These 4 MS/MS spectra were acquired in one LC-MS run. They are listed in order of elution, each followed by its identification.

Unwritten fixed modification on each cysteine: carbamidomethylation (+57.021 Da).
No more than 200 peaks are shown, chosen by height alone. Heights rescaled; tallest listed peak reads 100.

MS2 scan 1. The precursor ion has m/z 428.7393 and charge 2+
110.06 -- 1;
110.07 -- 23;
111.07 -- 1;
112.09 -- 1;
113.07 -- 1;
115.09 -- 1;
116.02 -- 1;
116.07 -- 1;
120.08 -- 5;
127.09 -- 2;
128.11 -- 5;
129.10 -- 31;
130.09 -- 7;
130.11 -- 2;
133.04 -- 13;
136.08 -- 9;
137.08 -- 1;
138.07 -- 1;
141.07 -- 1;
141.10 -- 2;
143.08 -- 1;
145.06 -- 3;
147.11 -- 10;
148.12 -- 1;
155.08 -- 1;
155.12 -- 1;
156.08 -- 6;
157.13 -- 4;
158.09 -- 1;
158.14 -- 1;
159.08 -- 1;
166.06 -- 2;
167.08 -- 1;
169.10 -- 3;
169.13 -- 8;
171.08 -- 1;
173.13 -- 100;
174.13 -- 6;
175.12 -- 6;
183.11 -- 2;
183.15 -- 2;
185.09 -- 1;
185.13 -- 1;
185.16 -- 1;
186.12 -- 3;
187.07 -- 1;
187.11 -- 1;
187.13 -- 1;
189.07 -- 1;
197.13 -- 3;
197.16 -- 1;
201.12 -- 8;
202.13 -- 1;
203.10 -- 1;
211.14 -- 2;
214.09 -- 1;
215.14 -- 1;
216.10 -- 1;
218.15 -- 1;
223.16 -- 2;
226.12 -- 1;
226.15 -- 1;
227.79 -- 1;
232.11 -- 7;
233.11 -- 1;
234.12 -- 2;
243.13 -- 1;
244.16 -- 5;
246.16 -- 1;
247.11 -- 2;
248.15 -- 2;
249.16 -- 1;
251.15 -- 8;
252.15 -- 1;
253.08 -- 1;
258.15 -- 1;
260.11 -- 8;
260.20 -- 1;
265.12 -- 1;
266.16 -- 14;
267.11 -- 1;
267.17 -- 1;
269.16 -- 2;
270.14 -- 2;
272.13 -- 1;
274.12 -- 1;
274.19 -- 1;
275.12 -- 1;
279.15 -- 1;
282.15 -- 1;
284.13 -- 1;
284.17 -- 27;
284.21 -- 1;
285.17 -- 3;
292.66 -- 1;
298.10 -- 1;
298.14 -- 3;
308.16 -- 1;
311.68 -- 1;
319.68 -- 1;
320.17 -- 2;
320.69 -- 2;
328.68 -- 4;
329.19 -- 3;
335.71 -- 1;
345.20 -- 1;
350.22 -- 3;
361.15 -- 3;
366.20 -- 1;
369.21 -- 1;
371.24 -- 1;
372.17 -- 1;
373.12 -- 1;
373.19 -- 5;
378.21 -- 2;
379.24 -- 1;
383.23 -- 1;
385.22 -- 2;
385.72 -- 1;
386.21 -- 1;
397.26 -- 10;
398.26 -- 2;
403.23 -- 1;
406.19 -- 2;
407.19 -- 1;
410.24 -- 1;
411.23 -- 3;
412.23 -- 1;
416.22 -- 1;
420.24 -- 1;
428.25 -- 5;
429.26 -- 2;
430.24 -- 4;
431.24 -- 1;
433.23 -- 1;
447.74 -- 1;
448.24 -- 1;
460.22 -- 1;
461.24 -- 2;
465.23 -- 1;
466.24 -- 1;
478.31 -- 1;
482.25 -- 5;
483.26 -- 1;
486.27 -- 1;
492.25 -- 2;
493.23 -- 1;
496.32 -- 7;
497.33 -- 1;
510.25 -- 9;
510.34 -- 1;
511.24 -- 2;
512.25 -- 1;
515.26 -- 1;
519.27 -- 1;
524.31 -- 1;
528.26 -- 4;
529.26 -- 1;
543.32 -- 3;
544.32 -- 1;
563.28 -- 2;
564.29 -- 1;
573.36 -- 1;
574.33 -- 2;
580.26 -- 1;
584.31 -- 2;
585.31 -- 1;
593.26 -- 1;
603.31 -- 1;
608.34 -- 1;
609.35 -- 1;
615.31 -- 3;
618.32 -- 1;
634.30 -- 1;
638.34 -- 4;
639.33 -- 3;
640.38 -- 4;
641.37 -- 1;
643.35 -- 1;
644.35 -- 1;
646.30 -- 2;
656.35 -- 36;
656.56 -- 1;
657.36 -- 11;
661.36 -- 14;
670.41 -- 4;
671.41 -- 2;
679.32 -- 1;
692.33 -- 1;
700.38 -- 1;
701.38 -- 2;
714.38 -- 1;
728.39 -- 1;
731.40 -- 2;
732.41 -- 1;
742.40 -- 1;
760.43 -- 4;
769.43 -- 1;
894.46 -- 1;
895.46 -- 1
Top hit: SICVIHK [high, 99%]
Theoretical neutral mass: 855.4637 Da | Backbone bonds with an ion: 6 of 6 | Organism: Mus musculus
Assignments:
m/z 147.11: y1
m/z 284.17: y2
m/z 397.26: y3
m/z 496.32: y4
m/z 656.35: y5
m/z 328.68: y5++
m/z 769.43: y6
m/z 385.22: y6++
m/z 201.12: b2
m/z 361.15: b3
m/z 460.22: b4
m/z 129.10: y1-H2O
m/z 130.09: y1-NH3
m/z 266.16: y2-H2O
m/z 379.24: y3-H2O
m/z 478.31: y4-H2O
m/z 639.33: y5-NH3
m/z 320.17: y5-NH3++
m/z 183.11: b2-H2O
m/z 173.13: a2
m/z 223.16: int IH-CO
m/z 232.11: int CV-CO
m/z 251.15: int IH
m/z 260.11: int CV
m/z 274.12: int IC
m/z 350.22: int VIH
m/z 373.19: int ICV
m/z 486.27: int ICVI
m/z 510.25: int CVIH
m/z 110.07: imm(H)
m/z 133.04: imm(C(cam))
m/z 111.07: imm(H) M+1
m/z 130.11: y1-H2O M+1
m/z 148.12: y1 M+1
m/z 174.13: a2 M+1
m/z 202.13: b2 M+1
m/z 233.11: int CV-CO M+1
m/z 252.15: int IH M+1
m/z 267.17: y2-H2O M+1
m/z 285.17: y2 M+1
m/z 385.72: y6++ M+1
m/z 398.26: y3 M+1
m/z 497.33: y4 M+1
m/z 657.36: y5 M+1

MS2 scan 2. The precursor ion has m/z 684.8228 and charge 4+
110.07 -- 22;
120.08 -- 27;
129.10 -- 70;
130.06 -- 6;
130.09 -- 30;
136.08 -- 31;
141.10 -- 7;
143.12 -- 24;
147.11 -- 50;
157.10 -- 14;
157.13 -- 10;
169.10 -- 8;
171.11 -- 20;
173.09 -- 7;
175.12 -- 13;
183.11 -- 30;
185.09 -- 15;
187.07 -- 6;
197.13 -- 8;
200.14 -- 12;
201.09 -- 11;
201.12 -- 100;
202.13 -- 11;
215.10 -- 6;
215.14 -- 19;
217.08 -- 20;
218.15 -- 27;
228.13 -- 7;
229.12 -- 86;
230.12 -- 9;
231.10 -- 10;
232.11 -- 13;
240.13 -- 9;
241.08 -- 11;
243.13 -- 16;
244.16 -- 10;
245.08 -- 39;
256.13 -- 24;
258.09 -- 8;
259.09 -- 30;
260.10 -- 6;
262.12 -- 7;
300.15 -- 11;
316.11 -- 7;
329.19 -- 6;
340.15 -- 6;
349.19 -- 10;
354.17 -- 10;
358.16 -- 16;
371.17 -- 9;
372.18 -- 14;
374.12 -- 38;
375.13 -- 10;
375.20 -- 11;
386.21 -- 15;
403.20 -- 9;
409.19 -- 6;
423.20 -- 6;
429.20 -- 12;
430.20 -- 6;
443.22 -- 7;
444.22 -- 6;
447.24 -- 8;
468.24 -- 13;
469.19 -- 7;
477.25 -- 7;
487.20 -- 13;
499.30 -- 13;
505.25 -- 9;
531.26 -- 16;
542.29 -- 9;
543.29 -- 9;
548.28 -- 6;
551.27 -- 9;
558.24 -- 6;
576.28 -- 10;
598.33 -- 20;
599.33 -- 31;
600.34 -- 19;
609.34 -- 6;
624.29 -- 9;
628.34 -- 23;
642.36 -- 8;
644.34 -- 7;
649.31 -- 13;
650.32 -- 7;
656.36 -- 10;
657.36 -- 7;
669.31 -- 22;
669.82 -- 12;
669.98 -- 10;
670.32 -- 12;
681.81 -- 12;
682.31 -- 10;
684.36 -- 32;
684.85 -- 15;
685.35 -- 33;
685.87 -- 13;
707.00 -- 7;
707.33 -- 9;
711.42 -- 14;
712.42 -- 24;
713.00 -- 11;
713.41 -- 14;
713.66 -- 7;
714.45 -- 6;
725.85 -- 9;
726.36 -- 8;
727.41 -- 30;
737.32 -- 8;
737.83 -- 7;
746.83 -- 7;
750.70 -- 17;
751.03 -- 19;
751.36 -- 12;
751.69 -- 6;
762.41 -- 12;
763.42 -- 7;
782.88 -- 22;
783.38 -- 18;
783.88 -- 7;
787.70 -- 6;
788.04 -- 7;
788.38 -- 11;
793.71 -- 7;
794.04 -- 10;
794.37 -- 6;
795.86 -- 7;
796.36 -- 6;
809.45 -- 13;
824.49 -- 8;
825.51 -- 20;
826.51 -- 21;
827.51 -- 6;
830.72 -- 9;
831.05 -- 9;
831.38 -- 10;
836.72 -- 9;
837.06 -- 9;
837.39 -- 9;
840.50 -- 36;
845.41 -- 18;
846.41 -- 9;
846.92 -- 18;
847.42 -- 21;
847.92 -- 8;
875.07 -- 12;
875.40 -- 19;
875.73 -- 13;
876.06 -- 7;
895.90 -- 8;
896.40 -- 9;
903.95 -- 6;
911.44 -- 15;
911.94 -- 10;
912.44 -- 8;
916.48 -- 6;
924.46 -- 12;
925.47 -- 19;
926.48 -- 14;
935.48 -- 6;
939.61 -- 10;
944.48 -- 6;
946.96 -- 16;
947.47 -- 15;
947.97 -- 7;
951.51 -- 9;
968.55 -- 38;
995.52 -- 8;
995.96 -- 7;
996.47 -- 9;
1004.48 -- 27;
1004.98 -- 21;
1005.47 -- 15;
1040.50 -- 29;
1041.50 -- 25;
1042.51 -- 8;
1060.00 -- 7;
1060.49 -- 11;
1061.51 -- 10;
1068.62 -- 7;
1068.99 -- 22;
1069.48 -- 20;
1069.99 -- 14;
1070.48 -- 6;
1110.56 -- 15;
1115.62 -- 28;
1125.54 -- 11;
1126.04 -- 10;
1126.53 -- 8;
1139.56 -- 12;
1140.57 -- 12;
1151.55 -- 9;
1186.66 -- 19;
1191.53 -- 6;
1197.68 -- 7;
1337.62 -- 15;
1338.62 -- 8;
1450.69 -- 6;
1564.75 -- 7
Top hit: LDEELEDAEKNLGESEIRDAMMAK [high, 99%]
Theoretical neutral mass: 2735.2630 Da | Backbone bonds with an ion: 18 of 23 | Organism: Mus musculus
Assignments:
m/z 147.11: y1
m/z 218.15: y2
m/z 349.19: y3
m/z 551.27: y5
m/z 935.48: y8
m/z 468.24: y8++
m/z 1151.55: y10
m/z 576.28: y10++
m/z 1337.62: y12
m/z 669.31: y12++
m/z 1450.69: y13
m/z 725.85: y13++
m/z 1564.75: y14
m/z 782.88: y14++
m/z 846.92: y15++
m/z 911.44: y16++
m/z 946.96: y17++
m/z 1004.48: y18++
m/z 669.98: y18+++
m/z 1068.99: y19++
m/z 713.00: y19+++
m/z 1125.54: y20++
m/z 750.70: y20+++
m/z 793.71: y21+++
m/z 836.72: y22+++
m/z 875.07: y23+++
m/z 229.12: b2
m/z 358.16: b3
m/z 487.20: b4
m/z 129.10: y1-H2O
m/z 130.09: y1-NH3
m/z 200.14: y2-H2O
m/z 995.96: y18-NH3++
m/z 1060.00: y19-H2O++
m/z 1060.49: y19-NH3++
m/z 340.15: b3-H2O
m/z 201.12: a2
m/z 316.11: int EDA
m/z 354.17: int EEL-H2O
m/z 372.18: int EEL
m/z 374.12: int DEE
m/z 202.13: a2 M+1
m/z 230.12: b2 M+1
m/z 670.32: y18+++ M+1
m/z 726.36: y13++ M+1
m/z 751.03: y20+++ M+1
m/z 751.36: y20+++ M+2
m/z 751.69: y20+++ M+3
m/z 783.38: y14++ M+1
m/z 783.88: y14++ M+2
m/z 837.06: y22+++ M+1
m/z 837.39: y22+++ M+2
m/z 847.42: y15++ M+1
m/z 847.92: y15++ M+2
m/z 875.40: y23+++ M+1
m/z 875.73: y23+++ M+2
m/z 876.06: y23+++ M+3
m/z 911.94: y16++ M+1
m/z 912.44: y16++ M+2
m/z 947.47: y17++ M+1
m/z 947.97: y17++ M+2
m/z 996.47: y18-NH3++ M+1
m/z 1004.98: y18++ M+1
m/z 1005.47: y18++ M+2
m/z 1126.04: y20++ M+1
m/z 1126.53: y20++ M+2
m/z 1338.62: y12 M+1
Likely also present: GLEELLIGGSHLK, 2+, precursor 683.39. Ions: b2 171.11, b3 300.15, b4 429.20, y6 598.33, y7 711.42

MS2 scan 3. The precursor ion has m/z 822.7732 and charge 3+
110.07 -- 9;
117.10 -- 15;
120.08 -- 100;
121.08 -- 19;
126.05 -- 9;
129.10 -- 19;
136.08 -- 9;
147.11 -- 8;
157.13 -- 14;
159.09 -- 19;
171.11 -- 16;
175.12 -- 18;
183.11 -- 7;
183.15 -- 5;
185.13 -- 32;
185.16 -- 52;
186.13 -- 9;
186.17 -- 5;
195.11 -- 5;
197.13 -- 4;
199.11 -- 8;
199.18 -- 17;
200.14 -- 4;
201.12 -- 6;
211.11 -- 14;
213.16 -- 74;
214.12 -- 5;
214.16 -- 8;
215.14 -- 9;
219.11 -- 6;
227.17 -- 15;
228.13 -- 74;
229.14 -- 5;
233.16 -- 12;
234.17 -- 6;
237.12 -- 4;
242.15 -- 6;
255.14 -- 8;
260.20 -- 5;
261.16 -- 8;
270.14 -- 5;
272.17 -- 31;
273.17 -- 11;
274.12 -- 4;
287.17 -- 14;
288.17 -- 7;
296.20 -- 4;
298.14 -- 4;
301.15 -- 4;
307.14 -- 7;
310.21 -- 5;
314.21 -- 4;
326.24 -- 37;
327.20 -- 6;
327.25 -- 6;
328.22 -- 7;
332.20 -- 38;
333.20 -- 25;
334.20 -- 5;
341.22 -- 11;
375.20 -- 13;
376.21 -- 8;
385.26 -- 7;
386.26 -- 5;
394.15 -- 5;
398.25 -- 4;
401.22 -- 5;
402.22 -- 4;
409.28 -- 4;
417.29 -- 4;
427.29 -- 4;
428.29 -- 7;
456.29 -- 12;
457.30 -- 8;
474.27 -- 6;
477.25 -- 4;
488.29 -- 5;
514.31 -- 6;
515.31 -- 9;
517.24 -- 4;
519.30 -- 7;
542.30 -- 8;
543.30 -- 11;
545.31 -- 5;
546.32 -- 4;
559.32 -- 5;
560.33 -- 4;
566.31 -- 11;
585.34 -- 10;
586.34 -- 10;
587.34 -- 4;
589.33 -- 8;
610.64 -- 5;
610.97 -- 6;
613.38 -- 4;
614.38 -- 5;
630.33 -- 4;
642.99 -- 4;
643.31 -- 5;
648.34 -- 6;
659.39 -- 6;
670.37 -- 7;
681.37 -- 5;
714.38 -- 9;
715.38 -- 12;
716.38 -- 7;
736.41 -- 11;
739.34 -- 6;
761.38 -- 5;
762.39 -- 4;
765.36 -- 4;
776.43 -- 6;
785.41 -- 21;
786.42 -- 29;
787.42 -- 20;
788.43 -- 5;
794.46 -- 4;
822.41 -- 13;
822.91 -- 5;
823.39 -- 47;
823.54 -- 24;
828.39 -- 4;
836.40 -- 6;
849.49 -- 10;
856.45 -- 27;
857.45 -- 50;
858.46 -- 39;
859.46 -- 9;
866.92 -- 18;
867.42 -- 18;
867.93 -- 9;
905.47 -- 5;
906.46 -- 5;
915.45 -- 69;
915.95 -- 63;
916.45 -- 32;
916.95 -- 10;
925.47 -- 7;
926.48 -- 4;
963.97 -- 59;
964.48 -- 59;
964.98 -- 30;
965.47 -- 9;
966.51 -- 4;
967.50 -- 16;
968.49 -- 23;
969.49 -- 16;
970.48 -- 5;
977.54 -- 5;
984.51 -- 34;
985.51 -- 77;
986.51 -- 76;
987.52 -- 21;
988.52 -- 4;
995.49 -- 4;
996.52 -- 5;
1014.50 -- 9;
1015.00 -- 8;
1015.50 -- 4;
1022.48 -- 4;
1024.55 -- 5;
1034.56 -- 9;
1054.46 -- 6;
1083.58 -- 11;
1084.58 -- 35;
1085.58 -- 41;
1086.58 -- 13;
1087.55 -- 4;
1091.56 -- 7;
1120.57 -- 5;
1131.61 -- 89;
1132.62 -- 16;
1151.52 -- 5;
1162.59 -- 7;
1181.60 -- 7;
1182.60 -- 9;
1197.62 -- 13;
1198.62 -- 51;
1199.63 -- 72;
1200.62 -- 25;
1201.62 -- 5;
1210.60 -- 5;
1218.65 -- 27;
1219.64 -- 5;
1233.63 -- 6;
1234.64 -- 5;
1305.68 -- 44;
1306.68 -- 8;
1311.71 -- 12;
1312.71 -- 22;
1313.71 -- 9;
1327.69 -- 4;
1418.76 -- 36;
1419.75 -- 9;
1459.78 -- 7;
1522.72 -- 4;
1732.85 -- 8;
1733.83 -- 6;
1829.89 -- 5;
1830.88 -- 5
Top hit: VILITPPPLCEAAWEKECVLK [high, 99%]
Theoretical neutral mass: 2465.3062 Da | Backbone bonds with an ion: 16 of 20 | Organism: Mus musculus
Assignments:
m/z 147.11: y1
m/z 260.20: y2
m/z 519.30: y4
m/z 648.34: y5
m/z 776.43: y6
m/z 905.47: y7
m/z 1091.56: y8
m/z 1162.59: y9
m/z 1233.63: y10
m/z 1522.72: y12
m/z 1732.85: y14
m/z 866.92: y14++
m/z 1829.89: y15
m/z 915.45: y15++
m/z 963.97: y16++
m/z 1014.50: y17++
m/z 213.16: b2
m/z 326.24: b3
m/z 129.10: y1-H2O
m/z 630.33: y5-H2O
m/z 185.16: a2
m/z 310.21: int LIT-H2O
m/z 328.22: int LIT
m/z 159.09: imm(W)
m/z 186.17: a2 M+1
m/z 214.16: b2 M+1
m/z 327.25: b3 M+1
m/z 867.42: y14++ M+1
m/z 867.93: y14++ M+2
m/z 915.95: y15++ M+1
m/z 916.45: y15++ M+2
m/z 916.95: y15++ M+3
m/z 964.48: y16++ M+1
m/z 964.98: y16++ M+2
m/z 965.47: y16++ M+3
m/z 1015.00: y17++ M+1
m/z 1015.50: y17++ M+2
m/z 1234.64: y10 M+1
m/z 1830.88: y15 M+1

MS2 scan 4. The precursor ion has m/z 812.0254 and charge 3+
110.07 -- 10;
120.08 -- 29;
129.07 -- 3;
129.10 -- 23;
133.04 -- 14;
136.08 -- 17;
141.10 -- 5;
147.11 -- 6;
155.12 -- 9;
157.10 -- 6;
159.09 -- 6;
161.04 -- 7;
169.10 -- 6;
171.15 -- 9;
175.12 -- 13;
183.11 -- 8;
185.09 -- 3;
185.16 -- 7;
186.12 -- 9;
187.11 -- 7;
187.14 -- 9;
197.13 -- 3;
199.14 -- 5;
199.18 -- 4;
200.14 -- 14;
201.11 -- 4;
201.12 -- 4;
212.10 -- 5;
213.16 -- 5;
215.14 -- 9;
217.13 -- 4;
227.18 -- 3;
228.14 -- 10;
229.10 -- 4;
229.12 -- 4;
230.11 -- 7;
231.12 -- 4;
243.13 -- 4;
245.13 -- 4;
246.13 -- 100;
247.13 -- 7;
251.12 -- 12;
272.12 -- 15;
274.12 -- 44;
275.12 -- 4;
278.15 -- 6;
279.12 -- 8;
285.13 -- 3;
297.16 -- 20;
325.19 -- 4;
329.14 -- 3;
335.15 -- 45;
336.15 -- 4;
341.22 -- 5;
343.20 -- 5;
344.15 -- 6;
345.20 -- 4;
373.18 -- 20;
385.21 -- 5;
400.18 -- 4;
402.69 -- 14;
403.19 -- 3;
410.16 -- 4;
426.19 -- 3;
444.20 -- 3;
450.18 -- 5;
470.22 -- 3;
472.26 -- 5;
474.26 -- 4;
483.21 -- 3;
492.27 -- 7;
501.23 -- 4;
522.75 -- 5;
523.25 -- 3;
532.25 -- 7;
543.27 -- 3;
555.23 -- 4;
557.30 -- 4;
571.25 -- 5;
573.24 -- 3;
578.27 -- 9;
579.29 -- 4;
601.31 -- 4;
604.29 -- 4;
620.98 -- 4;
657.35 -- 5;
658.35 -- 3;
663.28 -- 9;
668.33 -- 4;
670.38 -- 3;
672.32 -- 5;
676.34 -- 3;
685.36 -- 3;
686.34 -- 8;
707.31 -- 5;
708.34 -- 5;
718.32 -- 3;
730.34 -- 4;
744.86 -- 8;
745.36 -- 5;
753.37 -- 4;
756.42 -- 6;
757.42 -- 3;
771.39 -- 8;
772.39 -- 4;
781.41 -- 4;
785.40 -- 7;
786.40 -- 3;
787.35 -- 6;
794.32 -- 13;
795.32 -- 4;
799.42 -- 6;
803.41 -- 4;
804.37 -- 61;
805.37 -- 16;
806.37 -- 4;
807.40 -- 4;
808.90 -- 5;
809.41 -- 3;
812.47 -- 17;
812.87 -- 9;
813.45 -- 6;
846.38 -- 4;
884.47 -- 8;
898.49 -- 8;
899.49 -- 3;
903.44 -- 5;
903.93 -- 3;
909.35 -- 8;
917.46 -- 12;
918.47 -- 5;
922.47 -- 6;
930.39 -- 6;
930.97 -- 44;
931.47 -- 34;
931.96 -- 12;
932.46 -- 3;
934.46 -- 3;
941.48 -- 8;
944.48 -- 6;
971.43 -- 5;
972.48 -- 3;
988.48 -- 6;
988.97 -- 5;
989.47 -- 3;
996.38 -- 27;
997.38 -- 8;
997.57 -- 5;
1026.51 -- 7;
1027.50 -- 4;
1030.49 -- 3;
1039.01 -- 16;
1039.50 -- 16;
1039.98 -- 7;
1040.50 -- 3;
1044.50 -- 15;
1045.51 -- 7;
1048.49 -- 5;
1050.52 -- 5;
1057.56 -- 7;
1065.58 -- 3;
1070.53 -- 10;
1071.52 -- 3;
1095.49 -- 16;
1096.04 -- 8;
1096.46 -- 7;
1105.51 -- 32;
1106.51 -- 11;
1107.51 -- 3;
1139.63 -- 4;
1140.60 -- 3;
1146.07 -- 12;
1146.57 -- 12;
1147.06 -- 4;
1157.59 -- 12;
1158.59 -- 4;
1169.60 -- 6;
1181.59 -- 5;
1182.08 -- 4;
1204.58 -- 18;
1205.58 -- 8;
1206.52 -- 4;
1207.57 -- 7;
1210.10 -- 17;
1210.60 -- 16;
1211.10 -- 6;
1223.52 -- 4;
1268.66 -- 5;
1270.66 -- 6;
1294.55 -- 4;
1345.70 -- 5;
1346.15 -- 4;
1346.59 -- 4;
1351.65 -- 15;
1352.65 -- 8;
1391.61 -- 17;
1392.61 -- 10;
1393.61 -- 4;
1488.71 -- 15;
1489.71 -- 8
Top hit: MFMAATNYLPAQVSDMMNQDR [fairly high, 90%]
Theoretical neutral mass: 2433.0585 Da | Backbone bonds with an ion: 12 of 20 | Organism: Mus musculus
Assignments:
m/z 175.12: y1
m/z 532.25: y4
m/z 663.28: y5
m/z 794.32: y6
m/z 909.35: y7
m/z 996.38: y8
m/z 1223.52: y10
m/z 1294.55: y11
m/z 1391.61: y12
m/z 279.12: b2
m/z 410.16: b3
m/z 930.39: b8
m/z 251.12: a2
m/z 120.08: imm(F)
m/z 136.08: imm(Y)
m/z 795.32: y6 M+1
m/z 997.38: y8 M+1
m/z 1392.61: y12 M+1
m/z 1393.61: y12 M+2

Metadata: The origin of the sample is Mus musculus. Protease: trypsin. Fragment spectra were generated by HCD and measured on Orbitrap Exploris 480.